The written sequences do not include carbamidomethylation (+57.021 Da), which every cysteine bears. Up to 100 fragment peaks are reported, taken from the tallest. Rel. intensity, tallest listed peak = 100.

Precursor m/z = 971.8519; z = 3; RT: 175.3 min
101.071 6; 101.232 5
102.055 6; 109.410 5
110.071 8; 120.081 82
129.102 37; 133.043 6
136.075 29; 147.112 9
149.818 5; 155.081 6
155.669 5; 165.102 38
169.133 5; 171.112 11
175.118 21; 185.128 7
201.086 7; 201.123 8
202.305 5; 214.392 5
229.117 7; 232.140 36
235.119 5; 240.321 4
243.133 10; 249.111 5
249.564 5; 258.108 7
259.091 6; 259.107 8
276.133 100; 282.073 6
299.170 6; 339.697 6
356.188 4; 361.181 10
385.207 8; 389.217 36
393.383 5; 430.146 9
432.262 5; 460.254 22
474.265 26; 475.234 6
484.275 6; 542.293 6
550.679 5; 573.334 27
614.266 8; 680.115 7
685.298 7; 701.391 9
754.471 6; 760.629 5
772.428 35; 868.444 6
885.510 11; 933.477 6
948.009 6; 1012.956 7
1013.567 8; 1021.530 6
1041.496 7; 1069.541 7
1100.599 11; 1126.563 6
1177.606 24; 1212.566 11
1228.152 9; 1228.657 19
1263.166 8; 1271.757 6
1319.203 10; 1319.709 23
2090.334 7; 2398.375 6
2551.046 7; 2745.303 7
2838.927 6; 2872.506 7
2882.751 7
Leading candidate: FQLAVEALEQEKQGLQSQIAQVLEGR as its M+1 isotope (45%); else FQLAVEALEQEKQ(deam)GLQSQIAQVLEGR (25%); else FQLAVEALEQ(deam)EKQGLQSQIAQVLEGR (15%)
Protein: Nestin (NES, P48681)
Location: 260-285
Taxon: Homo sapiens
Peaks accounted for under the best match: {"imm(Q)": 101.071, "imm(E)": 102.055, "imm(F)": 120.081, "internal AV": 171.112, "y1": 175.118, "internal LA": 185.128, "internal EA": 201.086, "internal VE-CO": 201.123, "internal VE": 229.117, "y2": 232.140, "internal LE": 243.133, "internal EQ": 258.108, "b2-NH3": 259.107, "b2": 276.133, "internal QGL": 299.170, "y3": 361.181, "b3": 389.217, "a4": 432.262, "b4": 460.254, "y4": 474.265, "b5-NH3": 542.293, "y5": 573.334, "y6": 701.391, "y7": 772.428, "y8": 885.510, "y9": 1013.567, "y10": 1100.599, "y21 2+": 1177.606, "y11": 1228.657, "y24 2+": 1319.203, "y24 2+ M+1": 1319.709}

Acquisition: Origin (species): Homo sapiens. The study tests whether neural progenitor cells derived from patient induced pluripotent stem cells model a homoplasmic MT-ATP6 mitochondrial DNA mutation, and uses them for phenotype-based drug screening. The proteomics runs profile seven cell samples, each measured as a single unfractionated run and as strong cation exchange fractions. Sample conditions: method: strong cation exchange fractionation; extract: strong cation exchange peptide fraction; fraction: SCX fraction 2. The proteins were cleaved with trypsin. For these spectra the fragmentation method was HCD.